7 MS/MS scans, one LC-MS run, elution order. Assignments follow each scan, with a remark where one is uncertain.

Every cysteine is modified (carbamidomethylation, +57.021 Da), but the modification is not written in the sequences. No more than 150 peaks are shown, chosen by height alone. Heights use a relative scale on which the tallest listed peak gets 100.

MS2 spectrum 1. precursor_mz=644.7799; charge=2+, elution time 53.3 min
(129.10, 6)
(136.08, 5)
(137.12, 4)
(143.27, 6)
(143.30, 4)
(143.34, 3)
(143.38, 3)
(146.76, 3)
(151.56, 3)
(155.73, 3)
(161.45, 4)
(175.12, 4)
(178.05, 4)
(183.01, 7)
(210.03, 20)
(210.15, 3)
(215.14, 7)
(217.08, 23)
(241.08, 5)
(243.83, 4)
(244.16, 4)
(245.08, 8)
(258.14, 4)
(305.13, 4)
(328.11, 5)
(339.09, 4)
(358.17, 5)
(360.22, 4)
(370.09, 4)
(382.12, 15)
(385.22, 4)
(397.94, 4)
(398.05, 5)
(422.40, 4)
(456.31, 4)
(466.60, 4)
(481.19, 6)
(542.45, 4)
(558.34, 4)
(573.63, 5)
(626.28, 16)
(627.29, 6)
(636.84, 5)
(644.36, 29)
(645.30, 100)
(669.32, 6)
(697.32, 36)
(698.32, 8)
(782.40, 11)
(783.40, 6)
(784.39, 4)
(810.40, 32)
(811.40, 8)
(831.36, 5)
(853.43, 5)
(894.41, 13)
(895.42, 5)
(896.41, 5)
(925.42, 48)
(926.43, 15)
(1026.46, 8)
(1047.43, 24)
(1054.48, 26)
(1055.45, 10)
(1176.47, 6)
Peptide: AR(+10)GDSEALDEES (confidence 0.70)
Measured neutral mass: 1287.545 Da
Peak annotations: 217.08 y2-H2O | 305.13 b6-NH3++ | 626.28 b6 | 627.29 b6 isotope | 669.32 a7 | 697.32 b7 | 698.32 b7 isotope | 782.40 a8 | 783.40 a8 isotope | 810.40 b8 | 811.40 b8 isotope | 925.42 b9 | 926.43 b9 isotope | 1054.48 b10

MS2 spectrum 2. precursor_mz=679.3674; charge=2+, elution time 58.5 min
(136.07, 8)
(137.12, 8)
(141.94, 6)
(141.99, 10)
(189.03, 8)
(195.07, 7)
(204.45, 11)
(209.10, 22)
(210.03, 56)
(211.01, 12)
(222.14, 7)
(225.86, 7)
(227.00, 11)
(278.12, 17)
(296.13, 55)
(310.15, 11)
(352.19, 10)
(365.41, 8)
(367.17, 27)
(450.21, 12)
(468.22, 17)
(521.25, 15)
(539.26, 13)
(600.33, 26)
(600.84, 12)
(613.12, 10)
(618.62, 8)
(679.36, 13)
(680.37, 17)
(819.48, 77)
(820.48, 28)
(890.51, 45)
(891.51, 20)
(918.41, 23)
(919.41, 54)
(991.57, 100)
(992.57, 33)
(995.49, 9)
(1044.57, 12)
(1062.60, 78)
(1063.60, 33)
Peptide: SAHATAPVNIAGSR(+6) (confidence 0.90)
Precursor mass error: -0.2 ppm
Measured neutral mass: 1356.720 Da
Peak annotations: 209.10 internal AH | 278.12 b3-H2O | 296.13 b3 | 310.15 internal HAT | 367.17 b4 | 450.21 b5-H2O | 468.22 b5 | 521.25 b6-H2O | 539.26 b6 | 600.33 y12++ | 600.84 y12++ isotope | 679.36 parent++ | 819.48 y8 | 820.48 y8 isotope | 890.51 y9 | 891.51 y9 isotope | 991.57 y10 | 992.57 y10 isotope | 1062.60 y11 | 1063.60 y11 isotope

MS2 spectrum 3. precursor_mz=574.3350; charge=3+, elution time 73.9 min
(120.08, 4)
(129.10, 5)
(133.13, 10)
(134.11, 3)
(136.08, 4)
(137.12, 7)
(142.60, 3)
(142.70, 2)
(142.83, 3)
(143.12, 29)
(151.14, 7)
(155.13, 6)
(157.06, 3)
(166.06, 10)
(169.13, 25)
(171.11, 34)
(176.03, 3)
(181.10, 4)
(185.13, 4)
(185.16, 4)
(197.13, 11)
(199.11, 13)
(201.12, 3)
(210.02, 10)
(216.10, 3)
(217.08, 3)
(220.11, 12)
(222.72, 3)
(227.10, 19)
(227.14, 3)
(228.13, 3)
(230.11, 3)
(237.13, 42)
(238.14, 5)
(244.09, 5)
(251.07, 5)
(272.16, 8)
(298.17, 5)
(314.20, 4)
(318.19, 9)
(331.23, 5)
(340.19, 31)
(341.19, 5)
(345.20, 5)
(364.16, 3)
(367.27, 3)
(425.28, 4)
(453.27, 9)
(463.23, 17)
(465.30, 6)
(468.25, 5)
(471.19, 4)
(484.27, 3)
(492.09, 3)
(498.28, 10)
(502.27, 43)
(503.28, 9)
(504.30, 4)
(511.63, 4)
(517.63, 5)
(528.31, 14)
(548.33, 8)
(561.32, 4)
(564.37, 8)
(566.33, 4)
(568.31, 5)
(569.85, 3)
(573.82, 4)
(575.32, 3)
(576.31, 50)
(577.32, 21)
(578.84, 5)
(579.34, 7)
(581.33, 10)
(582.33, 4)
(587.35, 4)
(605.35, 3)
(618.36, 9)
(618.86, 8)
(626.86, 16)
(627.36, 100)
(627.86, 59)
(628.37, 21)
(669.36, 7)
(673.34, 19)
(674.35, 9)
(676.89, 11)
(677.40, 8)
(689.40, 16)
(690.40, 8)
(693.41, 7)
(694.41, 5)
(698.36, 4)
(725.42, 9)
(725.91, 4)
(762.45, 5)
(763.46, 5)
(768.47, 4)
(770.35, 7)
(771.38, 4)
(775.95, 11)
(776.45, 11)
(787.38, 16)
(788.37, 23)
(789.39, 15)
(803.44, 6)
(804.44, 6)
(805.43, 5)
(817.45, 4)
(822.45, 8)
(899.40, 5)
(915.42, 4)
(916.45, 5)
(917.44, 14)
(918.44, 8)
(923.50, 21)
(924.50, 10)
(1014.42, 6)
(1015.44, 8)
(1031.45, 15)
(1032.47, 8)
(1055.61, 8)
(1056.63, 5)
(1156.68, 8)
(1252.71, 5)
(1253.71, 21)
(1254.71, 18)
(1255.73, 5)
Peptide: AVTPVPTK(+4)TEEVSNLK(+4) (confidence 0.99)
Precursor mass error: -1.5 ppm
Measured neutral mass: 1719.983 Da
Peak annotations: 133.13 y1-H2O | 134.11 y1-NH3 | 143.12 a2 | 151.14 y1 | 171.11 b2 | 272.16 b3 | 298.17 internal VTP | 331.23 internal PTK(+4) | 465.30 y4 | 517.63 y14+++ | 528.31 y9++ | 561.32 internal PTK(+4)TE | 564.37 y5 | 578.84 y10++ | 579.34 y10++ isotope | 618.36 y11-H2O++ | 618.86 y11-H2O++ isotope | 627.36 y11++ | 627.86 y11++ isotope | 628.37 y11++ 2nd isotope | 676.89 y12++ | 677.40 y12++ isotope | 693.41 y6 | 694.41 y6 isotope | 725.42 y13++ | 775.95 y14++ | 776.45 y14++ isotope | 805.43 y7-NH3 | 822.45 y7 | 923.50 y8 | 924.50 y8 isotope | 1055.61 y9 | 1156.68 y10 | 1253.71 y11 | 1254.71 y11 isotope

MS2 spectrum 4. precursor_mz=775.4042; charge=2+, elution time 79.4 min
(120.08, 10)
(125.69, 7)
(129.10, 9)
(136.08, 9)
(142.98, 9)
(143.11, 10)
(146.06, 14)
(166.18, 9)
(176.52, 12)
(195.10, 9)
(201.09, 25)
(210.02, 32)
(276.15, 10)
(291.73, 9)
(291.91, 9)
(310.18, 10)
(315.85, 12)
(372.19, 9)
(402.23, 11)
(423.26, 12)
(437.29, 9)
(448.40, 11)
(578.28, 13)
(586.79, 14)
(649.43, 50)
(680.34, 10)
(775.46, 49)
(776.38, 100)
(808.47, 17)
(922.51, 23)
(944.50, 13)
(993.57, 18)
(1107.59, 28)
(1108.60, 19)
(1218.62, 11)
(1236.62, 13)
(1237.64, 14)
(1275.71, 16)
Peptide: EALENANTNTEVLK(+4) (confidence 0.90)
Precursor mass error: +0.3 ppm
Measured neutral mass: 1548.794 Da
Peak annotations: 201.09 b2 | 808.47 y7 | 922.51 y8 | 1107.59 y10 | 1108.60 y10 isotope | 1218.62 y11-H2O | 1236.62 y11 | 1237.64 y11 isotope

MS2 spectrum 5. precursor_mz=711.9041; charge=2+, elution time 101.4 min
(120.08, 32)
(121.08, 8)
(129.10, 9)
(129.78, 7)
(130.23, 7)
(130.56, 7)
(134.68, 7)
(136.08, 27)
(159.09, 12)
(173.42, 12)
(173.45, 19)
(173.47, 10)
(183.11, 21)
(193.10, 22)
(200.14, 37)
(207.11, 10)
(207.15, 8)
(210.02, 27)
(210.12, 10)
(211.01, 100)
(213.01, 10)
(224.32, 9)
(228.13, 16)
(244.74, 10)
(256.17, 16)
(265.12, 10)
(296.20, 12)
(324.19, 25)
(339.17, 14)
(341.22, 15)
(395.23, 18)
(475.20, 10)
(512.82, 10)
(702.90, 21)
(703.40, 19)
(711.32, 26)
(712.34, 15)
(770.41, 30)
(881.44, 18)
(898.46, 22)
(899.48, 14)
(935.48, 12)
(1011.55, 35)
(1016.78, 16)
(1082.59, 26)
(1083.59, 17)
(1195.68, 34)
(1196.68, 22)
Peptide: QVLALQSQLADTK(+8) (confidence 0.99)
Precursor mass error: -2.3 ppm
Measured neutral mass: 1421.794 Da
Peak annotations: 200.14 a2 | 210.12 b2-H2O | 228.13 b2 | 256.17 y2 | 324.19 b3-NH3 | 341.22 b3 | 395.23 b4-NH3 | 702.90 parent-H2O++ | 703.40 parent-H2O++ isotope | 770.41 y7 | 881.44 y8-NH3 | 898.46 y8 | 1011.55 y9 | 1082.59 y10 | 1083.59 y10 isotope | 1195.68 y11 | 1196.68 y11 isotope

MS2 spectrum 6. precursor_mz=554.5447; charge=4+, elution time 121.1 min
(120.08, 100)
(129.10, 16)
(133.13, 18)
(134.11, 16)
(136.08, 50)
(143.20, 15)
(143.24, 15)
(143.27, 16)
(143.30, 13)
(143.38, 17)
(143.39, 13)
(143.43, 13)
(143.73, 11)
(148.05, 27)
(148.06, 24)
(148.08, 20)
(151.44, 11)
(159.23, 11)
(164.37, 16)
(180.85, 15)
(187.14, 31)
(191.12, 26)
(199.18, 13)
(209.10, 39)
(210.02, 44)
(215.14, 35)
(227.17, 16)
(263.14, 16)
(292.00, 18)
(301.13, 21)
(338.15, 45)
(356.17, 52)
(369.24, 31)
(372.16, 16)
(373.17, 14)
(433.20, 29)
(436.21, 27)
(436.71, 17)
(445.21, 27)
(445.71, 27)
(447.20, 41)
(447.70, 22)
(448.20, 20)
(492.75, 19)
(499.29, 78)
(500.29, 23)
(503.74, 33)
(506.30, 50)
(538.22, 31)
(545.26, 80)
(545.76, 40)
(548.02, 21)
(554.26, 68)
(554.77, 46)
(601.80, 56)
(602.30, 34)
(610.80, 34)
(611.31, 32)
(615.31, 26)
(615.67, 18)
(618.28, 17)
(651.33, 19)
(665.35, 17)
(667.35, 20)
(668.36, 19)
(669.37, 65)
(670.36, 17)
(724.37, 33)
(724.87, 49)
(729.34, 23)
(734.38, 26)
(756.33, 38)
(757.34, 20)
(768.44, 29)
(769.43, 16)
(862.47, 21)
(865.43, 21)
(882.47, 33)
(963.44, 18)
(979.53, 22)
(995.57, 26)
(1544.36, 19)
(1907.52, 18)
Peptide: FAHIDGDHLTLLNVYHAFK(+4) (confidence 0.99)
Precursor mass error: -1.2 ppm
Measured neutral mass: 2214.150 Da
Peak annotations: 120.08 imm F | 133.13 y1-H2O | 134.11 y1-NH3 | 136.08 imm Y | 187.14 internal LT-CO | 191.12 a2 | 199.18 internal LL-CO | 209.10 internal AH | 215.14 internal LT | 227.17 internal LL | 263.14 internal VY | 301.13 internal YH | 356.17 b3 | 369.24 y3 | 372.16 internal YHA | 447.20 b8++ | 447.70 b8++ isotope | 448.20 b8++ 2nd isotope | 503.74 b9++ | 506.30 y4 | 545.26 b10-H2O++ | 545.76 b10-H2O++ isotope | 601.80 b11-H2O++ | 602.30 b11-H2O++ isotope | 610.80 b11++ | 611.31 b11++ isotope | 667.35 b12++ | 669.37 y5 | 670.36 y5 isotope | 724.37 b13++ | 724.87 b13++ isotope | 756.33 b7 | 757.34 b7 isotope | 768.44 y6 | 865.43 y7-NH3 | 882.47 y7 | 995.57 y8

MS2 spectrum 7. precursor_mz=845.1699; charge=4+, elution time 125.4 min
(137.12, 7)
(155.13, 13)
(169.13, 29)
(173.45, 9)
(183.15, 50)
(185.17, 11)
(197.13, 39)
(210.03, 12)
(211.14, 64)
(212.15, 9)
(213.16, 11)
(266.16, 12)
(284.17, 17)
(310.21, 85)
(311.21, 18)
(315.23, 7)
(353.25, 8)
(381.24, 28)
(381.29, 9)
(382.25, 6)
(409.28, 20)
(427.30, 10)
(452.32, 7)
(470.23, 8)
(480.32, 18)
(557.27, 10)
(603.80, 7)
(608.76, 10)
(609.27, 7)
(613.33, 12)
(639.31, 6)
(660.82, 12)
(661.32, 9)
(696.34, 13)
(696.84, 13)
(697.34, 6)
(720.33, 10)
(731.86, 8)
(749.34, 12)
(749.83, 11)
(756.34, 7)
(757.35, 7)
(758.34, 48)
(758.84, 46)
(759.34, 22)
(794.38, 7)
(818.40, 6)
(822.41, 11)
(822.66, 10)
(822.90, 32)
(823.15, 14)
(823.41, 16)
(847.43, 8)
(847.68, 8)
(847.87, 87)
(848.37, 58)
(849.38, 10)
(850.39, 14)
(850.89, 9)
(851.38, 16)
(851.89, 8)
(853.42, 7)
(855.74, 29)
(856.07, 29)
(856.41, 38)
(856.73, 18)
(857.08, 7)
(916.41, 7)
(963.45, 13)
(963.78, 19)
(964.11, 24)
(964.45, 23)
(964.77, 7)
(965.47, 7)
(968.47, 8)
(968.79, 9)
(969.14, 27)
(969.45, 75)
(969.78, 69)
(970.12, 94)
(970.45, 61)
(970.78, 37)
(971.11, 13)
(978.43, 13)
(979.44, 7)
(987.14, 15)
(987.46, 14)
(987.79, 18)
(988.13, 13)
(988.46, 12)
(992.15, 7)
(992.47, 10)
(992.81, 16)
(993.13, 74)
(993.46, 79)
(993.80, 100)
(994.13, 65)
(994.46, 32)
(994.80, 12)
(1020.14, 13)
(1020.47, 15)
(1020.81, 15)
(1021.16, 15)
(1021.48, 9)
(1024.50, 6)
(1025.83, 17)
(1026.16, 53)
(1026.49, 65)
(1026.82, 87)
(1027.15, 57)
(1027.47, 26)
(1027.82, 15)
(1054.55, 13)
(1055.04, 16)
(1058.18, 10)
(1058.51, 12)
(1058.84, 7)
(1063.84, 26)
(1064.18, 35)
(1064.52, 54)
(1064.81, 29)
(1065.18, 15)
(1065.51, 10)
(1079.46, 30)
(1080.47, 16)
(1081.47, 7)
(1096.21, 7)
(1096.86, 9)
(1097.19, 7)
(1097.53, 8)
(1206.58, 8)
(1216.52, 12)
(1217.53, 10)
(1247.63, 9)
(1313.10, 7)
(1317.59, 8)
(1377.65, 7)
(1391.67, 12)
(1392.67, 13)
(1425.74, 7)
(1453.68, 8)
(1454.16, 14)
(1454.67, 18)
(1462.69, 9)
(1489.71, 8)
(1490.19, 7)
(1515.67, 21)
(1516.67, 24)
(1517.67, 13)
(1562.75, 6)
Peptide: no confident match
Measured neutral mass: 3376.650 Da

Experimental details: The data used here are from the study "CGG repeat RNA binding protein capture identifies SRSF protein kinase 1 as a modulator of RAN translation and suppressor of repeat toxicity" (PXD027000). The specimen is from Homo sapiens. Triplex SILAC HEK293T, PP7-tagged RNA baits captured with PCP-3xFLAG on M2 FLAG beads; on-bead DTT reduction and trypsin digestion; 50 cm PepMap C18 nano-LC, 180 min gradient; Orbitrap Fusion. Sample conditions: strain: HEK293T; material: cells; extract: FLAG pull-down of PP7-tagged RNA. The protease here was trypsin. Precursors were fragmented using HCD; instrument: Orbitrap Fusion.